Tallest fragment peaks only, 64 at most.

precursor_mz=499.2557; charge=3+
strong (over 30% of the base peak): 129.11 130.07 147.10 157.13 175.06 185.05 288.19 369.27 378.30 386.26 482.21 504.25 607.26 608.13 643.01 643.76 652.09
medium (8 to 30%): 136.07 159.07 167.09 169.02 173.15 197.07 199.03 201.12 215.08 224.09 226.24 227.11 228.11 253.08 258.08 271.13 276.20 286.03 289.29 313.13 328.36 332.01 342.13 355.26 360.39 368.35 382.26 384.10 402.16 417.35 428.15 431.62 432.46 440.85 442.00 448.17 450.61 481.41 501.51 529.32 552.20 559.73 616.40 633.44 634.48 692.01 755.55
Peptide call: LAIRES[Phospho]IESEIR - fairly confident, 90% / [Acetyl]-EASLAKIKEQT[Phospho]R - doubtful, 5%
Different peptides fit this precursor.
Modified residues: phosphorylation on S6
Explained intensity: 27%
Neutral mass: 1494.745 Da
Stretches of unproven order: I3-I7
Explained peaks for the leading candidate: 175.06 -> y1, 288.19 -> y2, 417.35 -> y3, 504.25 -> y4, 633.44 -> y5, 692.01 -> y11^2, 185.05 -> b2, 432.46 -> b7^2, 271.13 -> y2-NH3, 643.01 -> y11-H3PO4^2, 167.09 -> b2-H2O, 157.13 -> a2 or y1-H2O

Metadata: Species sampled: Mus musculus. Source instrument: Orbitrap Fusion Lumos. Fragment tolerance: 0.5 m/z.